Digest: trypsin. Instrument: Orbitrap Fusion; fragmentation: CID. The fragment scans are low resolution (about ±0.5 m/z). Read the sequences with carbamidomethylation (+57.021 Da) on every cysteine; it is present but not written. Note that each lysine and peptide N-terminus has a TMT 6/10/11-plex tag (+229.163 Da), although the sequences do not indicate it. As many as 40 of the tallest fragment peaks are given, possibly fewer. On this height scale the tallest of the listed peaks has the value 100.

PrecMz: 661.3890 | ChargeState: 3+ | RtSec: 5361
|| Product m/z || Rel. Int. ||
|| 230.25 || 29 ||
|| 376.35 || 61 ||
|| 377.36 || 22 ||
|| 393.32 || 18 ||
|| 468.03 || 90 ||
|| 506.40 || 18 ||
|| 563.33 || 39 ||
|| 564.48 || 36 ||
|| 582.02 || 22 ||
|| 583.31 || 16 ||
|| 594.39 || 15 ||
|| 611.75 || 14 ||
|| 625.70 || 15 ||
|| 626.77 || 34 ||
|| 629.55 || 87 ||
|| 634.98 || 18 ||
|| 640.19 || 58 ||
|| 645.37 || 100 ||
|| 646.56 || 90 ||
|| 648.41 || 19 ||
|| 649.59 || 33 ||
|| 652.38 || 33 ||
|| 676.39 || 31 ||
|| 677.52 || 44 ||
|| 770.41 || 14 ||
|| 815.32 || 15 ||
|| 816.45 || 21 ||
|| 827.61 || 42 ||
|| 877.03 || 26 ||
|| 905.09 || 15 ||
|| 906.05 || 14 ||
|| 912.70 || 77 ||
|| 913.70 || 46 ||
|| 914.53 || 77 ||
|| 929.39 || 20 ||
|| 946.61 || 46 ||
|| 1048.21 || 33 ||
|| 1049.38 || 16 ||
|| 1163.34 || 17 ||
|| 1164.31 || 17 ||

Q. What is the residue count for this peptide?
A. A total of 11 residues.

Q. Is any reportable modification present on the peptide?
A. None to report.

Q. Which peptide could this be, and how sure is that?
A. VNFTEIDKNSK
Confidence in the match: confident
Alternatives: none found

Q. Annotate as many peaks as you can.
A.
  376.35 y1
  377.36 y1 isotope
  582.02 y6++
  770.41 y9++
  827.61 y10++

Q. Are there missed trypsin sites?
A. The number of missed sites is 1: after K8.